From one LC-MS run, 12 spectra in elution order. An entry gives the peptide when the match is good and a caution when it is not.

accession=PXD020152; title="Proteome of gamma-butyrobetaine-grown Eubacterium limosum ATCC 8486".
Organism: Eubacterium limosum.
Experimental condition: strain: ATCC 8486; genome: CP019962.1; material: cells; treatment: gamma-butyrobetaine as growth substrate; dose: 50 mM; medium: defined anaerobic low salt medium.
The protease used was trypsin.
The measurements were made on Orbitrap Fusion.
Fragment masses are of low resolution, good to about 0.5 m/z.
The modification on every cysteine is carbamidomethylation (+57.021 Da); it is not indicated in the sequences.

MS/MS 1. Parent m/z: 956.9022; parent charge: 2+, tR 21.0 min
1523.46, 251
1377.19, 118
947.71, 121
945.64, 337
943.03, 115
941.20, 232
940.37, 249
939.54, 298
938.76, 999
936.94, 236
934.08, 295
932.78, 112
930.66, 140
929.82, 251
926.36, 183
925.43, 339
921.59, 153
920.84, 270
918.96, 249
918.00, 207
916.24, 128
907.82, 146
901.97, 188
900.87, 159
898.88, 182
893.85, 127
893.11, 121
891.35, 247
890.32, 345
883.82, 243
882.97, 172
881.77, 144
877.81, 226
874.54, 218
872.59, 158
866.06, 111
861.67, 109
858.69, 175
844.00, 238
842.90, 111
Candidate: AVM(ox)AEETSETEAEEKNE - 60%
Explained peaks: 1523.46 b14

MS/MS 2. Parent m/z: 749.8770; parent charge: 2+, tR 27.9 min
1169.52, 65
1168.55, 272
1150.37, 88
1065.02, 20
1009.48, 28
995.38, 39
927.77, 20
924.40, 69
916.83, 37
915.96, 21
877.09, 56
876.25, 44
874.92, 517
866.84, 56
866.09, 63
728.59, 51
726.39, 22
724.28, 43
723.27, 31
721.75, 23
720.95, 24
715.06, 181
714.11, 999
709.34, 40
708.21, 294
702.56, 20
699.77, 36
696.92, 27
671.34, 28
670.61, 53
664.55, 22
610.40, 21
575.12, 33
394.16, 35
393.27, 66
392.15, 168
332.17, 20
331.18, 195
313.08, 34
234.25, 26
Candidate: VYQLASEYDVPSK - 90%
Theoretical neutral mass: 1497.7351 Da
Precursor mass error: +2.9 ppm
Bonds covered: 4 of 12
Source protein: Translation initiation factor IF-2 (infB, A0ABT5UM31)
Location: 6-18
Explained peaks: 708.21 y6, 1168.55 b10, 331.18 y3, 1150.37 b10-H2O, 924.40 y8, 1169.52 b10 iso1, 709.34 y6 iso1, 995.38 y9, 313.08 y3-H2O, 575.12 b5

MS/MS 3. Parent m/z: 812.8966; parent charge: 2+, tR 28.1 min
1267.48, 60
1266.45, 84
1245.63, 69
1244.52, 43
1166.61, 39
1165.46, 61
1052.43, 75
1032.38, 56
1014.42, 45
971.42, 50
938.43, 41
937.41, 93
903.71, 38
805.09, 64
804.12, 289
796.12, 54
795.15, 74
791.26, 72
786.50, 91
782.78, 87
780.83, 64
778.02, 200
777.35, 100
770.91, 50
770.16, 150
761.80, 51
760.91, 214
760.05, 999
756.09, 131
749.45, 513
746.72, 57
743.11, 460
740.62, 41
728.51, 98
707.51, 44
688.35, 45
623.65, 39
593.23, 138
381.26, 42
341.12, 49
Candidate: NPFTLDSKEPDFSK - 99%
Theoretical neutral mass: 1623.7781 Da
Precursor mass error: +0.4 ppm
Bonds covered: 8 of 13
Source protein: Pyruvate:ferredoxin oxidoreductase (nifJ, A0AAC9W427)
Location: 1117-1130
Explained peaks: 804.12 prec-H2O^2, 593.23 y5, 756.09 y13^2, 937.41 y8, 1266.45 y11, 1052.43 y9, 1165.46 y10, 1267.48 y11 iso1, 1032.38 b9, 341.12 b3-H2O, 688.35 b6, 1014.42 b9-H2O, 707.51 y12^2, 1244.52 b11, 381.26 y3, 938.43 y8 iso1, 1166.61 y10 iso1

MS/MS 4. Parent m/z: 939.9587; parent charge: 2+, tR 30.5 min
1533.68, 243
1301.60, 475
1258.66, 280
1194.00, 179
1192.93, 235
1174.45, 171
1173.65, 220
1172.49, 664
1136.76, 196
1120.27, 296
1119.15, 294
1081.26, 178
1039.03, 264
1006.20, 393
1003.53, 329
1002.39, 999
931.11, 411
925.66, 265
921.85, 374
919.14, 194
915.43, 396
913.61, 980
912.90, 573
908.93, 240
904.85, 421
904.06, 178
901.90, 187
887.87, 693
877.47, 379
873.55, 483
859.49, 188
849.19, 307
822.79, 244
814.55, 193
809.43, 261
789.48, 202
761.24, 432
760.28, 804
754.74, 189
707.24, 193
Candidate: YGDEIEGLEISNNVGAAK - 90%
Theoretical neutral mass: 1877.9007 Da
Precursor mass error: +1.1 ppm
Bonds covered: 6 of 17
Explained peaks: 1002.39 y10, 760.28 y8, 1172.49 y12, 873.55 y9, 1301.60 y13, 761.24 y8 iso1, 931.11 prec-H2O^2, 1006.20 b9, 877.47 b8, 1003.53 y10 iso1, 1533.68 b14, 1173.65 y12 iso1, 707.24 b6

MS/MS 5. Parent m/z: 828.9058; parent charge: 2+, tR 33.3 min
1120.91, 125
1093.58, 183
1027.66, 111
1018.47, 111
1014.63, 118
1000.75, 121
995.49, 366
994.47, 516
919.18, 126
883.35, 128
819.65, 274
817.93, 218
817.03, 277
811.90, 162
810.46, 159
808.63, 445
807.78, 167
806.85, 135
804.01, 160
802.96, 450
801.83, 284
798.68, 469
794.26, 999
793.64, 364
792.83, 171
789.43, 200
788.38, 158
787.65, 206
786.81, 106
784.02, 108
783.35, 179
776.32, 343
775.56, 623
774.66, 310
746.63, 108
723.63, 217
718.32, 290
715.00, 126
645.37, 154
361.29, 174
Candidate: VYSVDVGYGQLDWR - 90%
Theoretical neutral mass: 1655.7944 Da
Precursor mass error: +1.6 ppm
Bonds covered: 4 of 13
Explained peaks: 994.47 y8, 995.49 y8 iso1, 774.66 y6, 1093.58 y9, 361.29 y2, 645.37 b6-H2O, 883.35 b8

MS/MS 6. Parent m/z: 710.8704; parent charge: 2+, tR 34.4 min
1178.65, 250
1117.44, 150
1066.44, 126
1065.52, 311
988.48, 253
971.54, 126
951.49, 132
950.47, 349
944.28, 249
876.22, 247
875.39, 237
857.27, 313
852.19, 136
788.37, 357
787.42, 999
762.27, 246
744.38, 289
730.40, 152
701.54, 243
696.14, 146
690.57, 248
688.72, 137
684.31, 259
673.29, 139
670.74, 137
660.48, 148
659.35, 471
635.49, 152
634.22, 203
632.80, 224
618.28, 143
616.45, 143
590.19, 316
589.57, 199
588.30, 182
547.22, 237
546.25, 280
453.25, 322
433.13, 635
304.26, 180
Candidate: EILDYGALLEER - 99%
Theoretical neutral mass: 1419.7246 Da
Precursor mass error: +1.2 ppm
Bonds covered: 9 of 11
Explained peaks: 787.42 y7, 433.13 y3, 659.35 y5, 788.37 y7 iso1, 950.47 y8, 453.25 b4-H2O, 590.19 y10^2, 1065.52 y9, 744.38 b7-H2O, 546.25 y4, 988.48 b9, 1178.65 y10, 762.27 b7, 875.39 b8, 634.22 b5, 304.26 y2, 730.40 y6, 1117.44 b10, 660.48 y5 iso1, 673.29 b6-H2O, 951.49 y8 iso1, 1066.44 y9 iso1

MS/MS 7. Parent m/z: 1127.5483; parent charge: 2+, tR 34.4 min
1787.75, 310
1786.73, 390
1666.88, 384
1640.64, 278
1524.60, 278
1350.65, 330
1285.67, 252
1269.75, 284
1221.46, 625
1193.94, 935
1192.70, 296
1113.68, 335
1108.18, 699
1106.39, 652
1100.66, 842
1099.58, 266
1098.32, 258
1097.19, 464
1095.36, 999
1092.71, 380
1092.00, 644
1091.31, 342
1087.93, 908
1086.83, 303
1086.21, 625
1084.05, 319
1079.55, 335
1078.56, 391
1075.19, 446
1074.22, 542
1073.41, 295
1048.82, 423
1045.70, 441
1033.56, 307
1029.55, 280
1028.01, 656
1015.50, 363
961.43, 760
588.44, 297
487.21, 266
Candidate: GTPIVFCEEPYPLYTPASGR - 90%
Theoretical neutral mass: 2253.0776 Da
Precursor mass error: +2.0 ppm
Bonds covered: 6 of 19
Explained peaks: 961.43 y9, 1221.46 y11, 1786.73 y15, 1350.65 y12, 1787.75 y15 iso1, 588.44 y6, 487.21 y5

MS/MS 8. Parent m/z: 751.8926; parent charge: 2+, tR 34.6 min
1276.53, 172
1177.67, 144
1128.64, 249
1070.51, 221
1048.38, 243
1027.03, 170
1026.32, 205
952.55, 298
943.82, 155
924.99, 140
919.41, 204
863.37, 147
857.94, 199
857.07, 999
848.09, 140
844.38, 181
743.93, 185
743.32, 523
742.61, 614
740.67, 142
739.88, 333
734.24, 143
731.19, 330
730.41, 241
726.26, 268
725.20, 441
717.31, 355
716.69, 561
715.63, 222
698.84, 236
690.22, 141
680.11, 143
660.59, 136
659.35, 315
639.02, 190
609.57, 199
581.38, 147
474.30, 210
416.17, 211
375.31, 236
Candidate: LLVEEMENAVDLK - 99%
Theoretical neutral mass: 1501.7698 Da
Precursor mass error: +0.6 ppm
Bonds covered: 7 of 12
Source protein: DNA polymerase I (polA, A0ABT5UP84)
Location: 856-868
Explained peaks: 742.61 prec-H2O^2, 659.35 y6, 1128.64 b10, 1048.38 y9, 375.31 y3, 474.30 y4, 919.41 y8, 639.02 y11^2, 844.38 b7, 1276.53 y11, 1177.67 y10

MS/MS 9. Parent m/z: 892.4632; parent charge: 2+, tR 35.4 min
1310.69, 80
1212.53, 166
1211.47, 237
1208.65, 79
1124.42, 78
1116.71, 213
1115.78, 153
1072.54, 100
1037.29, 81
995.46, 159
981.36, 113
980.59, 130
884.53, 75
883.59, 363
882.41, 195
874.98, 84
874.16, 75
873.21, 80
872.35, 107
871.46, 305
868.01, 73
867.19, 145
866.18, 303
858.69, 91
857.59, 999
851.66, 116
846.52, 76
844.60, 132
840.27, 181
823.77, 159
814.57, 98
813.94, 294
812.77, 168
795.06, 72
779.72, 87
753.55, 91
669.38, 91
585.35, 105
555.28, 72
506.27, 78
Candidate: VATTTVSELNVYDMLK - 90%
Theoretical neutral mass: 1782.9074 Da
Precursor mass error: +2.5 ppm
Bonds covered: 7 of 15
Source protein: Large ribosomal subunit protein uL4 (rplD, A0AAC9W202)
Location: 172-187
Explained peaks: 883.59 prec-H2O^2, 1211.47 y10, 882.41 y7, 1212.53 y10 iso1, 995.46 y8, 1115.78 b11, 669.38 y5, 1310.69 y11, 506.27 y4, 1124.42 y9, 555.28 b6-H2O

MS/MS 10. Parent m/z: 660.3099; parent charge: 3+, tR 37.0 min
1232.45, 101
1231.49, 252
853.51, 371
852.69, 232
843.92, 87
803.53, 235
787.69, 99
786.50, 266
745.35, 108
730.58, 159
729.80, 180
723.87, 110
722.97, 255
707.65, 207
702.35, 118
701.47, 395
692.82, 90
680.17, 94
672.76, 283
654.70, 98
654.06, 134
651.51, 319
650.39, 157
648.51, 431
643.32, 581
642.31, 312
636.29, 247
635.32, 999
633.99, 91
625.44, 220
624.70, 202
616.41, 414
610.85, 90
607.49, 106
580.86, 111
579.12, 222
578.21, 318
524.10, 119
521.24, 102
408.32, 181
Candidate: EFEEYYDLAALGGLCTK - 90%
Theoretical neutral mass: 1977.9030 Da
Precursor mass error: +2.5 ppm
Bonds covered: 7 of 16
Source protein: Dihydroorotate dehydrogenase (pyrD, A0AAC9QSY9)
Location: 30-46
Explained peaks: 635.32 y6, 616.41 b10^2, 701.47 b12^2, 578.21 y5, 672.76 b11^2, 786.50 b14^2, 722.97 y13^2, 1231.49 b10, 636.29 y6 iso1, 408.32 y3, 729.80 b13^2, 580.86 b9^2, 607.49 b10-H2O^2, 521.24 y4, 1232.45 b10 iso1, 680.17 b5-H2O

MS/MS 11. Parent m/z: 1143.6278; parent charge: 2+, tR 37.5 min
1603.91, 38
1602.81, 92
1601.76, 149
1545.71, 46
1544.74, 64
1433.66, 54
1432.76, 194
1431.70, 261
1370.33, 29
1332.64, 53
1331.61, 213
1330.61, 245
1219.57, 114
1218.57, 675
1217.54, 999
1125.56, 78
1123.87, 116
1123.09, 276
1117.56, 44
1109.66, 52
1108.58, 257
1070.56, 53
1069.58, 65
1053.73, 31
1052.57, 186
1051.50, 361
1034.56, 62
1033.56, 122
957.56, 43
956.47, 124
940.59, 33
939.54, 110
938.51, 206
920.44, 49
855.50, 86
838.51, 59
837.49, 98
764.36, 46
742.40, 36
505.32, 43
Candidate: EVLETLGLTLPQDLSTATAVSK - 90%
Theoretical neutral mass: 2285.2366 Da
Precursor mass error: +1.9 ppm
Bonds covered: 7 of 21
Explained peaks: 1217.54 y12, 1218.57 y12 iso1, 1051.50 b10-H2O, 1431.70 y14, 1330.61 y13, 1331.61 y13 iso1, 938.51 b9-H2O, 1432.76 y14 iso1, 1052.57 b10-H2O iso1, 1601.76 y16, 956.47 b9, 939.54 b9-H2O iso1, 837.49 b8-H2O, 1602.81 y16 iso1, 855.50 b8, 1069.58 b10, 1544.74 y15, 838.51 b8-H2O iso1, 1070.56 b10 iso1, 764.36 y8, 1545.71 y15 iso1, 505.32 y5, 957.56 b9 iso1, 742.40 b7

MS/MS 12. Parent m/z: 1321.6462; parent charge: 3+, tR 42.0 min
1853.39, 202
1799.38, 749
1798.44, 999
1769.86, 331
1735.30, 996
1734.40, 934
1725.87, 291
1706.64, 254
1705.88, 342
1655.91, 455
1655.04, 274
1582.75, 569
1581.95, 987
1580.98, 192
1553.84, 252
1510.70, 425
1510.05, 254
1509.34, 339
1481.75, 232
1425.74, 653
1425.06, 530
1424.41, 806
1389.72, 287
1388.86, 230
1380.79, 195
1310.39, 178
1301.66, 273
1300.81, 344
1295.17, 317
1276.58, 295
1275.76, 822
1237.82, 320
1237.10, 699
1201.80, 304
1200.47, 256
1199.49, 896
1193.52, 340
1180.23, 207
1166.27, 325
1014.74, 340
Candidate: VGVIGAGTM(ox)GSGIAQVFASTDGYEVVLCDIKQEFADGGK - 60%
Explained peaks: 1424.41 y26^2, 1014.74 y18^2, 1509.34 y28^2, 1166.27 y21^2, 1201.80 y22^2, 1655.04 y31^2, 1388.86 y25^2, 1180.23 y34^3